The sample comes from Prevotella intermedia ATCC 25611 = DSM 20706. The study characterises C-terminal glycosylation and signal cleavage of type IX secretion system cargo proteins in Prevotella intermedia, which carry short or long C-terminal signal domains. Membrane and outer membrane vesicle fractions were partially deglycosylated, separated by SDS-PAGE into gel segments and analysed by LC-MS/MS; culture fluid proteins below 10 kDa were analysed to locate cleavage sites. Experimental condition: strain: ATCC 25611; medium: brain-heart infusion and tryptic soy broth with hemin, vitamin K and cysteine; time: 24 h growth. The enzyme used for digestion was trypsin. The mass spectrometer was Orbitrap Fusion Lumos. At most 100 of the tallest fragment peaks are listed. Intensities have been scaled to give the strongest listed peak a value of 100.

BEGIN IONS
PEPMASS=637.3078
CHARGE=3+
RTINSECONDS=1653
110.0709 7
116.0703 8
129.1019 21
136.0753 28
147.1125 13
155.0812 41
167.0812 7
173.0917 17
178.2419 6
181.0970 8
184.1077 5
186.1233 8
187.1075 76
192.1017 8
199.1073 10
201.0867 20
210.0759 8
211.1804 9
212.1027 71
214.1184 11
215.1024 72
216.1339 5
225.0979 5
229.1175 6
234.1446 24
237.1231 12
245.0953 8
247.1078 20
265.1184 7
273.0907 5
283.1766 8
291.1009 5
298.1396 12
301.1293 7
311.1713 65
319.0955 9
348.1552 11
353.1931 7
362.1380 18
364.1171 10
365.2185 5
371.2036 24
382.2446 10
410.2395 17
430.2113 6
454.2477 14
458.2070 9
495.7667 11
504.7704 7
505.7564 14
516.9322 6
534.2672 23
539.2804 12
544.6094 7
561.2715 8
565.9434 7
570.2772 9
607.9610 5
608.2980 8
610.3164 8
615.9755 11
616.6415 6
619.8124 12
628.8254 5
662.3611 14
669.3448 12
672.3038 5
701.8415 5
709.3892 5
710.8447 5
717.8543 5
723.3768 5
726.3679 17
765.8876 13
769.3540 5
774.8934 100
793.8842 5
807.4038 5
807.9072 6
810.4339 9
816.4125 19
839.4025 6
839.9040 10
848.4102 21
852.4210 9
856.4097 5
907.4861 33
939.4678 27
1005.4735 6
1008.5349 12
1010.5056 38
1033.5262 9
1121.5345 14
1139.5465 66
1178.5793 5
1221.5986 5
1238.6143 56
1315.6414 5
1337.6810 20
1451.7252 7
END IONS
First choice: AE(+14.02)M(+15.99)PNVVEAYNKYHSK [very likely]
PTMs: methylation on E2 and oxidation on M3; Molecular formula: C84H128N22O27S; Calculated monoisotopic mass: 1908.9040 Da; Mass error: -1.3 ppm; Bonds covered: 13 of 15; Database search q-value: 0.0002; Measured neutral mass: 1908.902 Da
Matched peaks: [(147.1125, "y1"), (234.1446, "y2"), (371.2036, "y3"), (534.2672, "y4"), (662.3611, "y5"), (939.4678, "y7"), (1010.5056, "y8"), (505.7564, "y8^2+"), (1139.5465, "y9"), (570.2772, "y9^2+"), (1238.6143, "y10"), (619.8124, "y10^2+"), (1337.6810, "y11"), (669.3448, "y11^2+"), (1451.7252, "y12"), (726.3679, "y12^2+"), (774.8934, "y13^2+"), (516.9322, "y13^3+"), (848.4102, "y14^2+"), (565.9434, "y14^3+"), (215.1024, "b2"), (362.1380, "b3"), (672.3038, "b6"), (129.1019, "y1-H2O"), (216.1339, "y2-H2O"), (353.1931, "y3-H2O"), (1121.5345, "y9-H2O"), (561.2715, "y9-H2O^2+"), (1221.5986, "y10-NH3"), (717.8543, "y12-NH3^2+"), (765.8876, "y13-H2O^2+"), (816.4125, "y14-CH4SO^2+"), (839.4025, "y14-H2O^2+"), (839.9040, "y14-NH3^2+"), (298.1396, "b3-CH4SO"), (187.1075, "a2"), (615.9755, "precursor-CH4SO^3+"), (173.0917, "EA-CO internal"), (184.1077, "PN-CO internal"), (186.1233, "NV-CO internal"), (201.0867, "EA internal"), (212.1027, "PN internal"), (214.1184, "NV internal"), (225.0979, "HS internal"), (229.1175, "VE internal"), (245.0953, "M(+15.99)P internal"), (273.0907, "E(+14.02)M(+15.99)-H2O internal"), (291.1009, "E(+14.02)M(+15.99) internal"), (301.1293, "YH internal"), (311.1713, "PNV internal"), (410.2395, "PNVV internal"), (458.2070, "M(+15.99)PNV internal"), (539.2804, "PNVVE internal"), (610.3164, "PNVVEA internal"), (110.0709, "immonium H"), (136.0753, "immonium Y")]